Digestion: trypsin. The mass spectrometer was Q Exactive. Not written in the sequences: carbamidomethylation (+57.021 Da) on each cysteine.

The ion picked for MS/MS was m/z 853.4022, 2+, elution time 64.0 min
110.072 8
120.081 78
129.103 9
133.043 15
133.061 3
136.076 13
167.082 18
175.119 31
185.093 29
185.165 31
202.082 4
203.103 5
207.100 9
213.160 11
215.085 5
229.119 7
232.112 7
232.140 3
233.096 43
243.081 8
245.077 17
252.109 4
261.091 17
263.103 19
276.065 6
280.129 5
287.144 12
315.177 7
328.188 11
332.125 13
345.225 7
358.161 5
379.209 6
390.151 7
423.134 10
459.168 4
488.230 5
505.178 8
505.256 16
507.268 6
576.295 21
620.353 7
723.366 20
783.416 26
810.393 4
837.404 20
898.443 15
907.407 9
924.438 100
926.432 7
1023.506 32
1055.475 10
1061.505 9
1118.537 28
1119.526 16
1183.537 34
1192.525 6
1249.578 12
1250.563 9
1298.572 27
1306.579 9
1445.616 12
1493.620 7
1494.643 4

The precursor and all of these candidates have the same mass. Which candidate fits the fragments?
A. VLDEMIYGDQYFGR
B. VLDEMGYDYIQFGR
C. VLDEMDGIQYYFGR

B, VLDEMGYDYIQFGR.

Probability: 99%
Fragment matches: imm(F) (120.081), a2+ (185.165), y1+ (175.119), y9+ (1118.537), y6+ (783.416), y7+ (898.443), imm(Y) (136.076), y10+ (1249.578), b2+ (213.160), b3+ (328.188), y8+ (1061.505), y5+ (620.353), y4+ (507.268), y3+ (379.209), internal LDE (358.161), y2+ (232.140)
Likely co-fragmented peptide: EMFDCVSNFACGLR (2+), giving b2+ (261.091), y3+ (345.225), y4+ (505.256), y5+ (576.295), y6+ (723.366), y7+ (837.404), y8+ (924.438), y9+ (1023.506), y10+ (1183.537), y11+ (1298.572)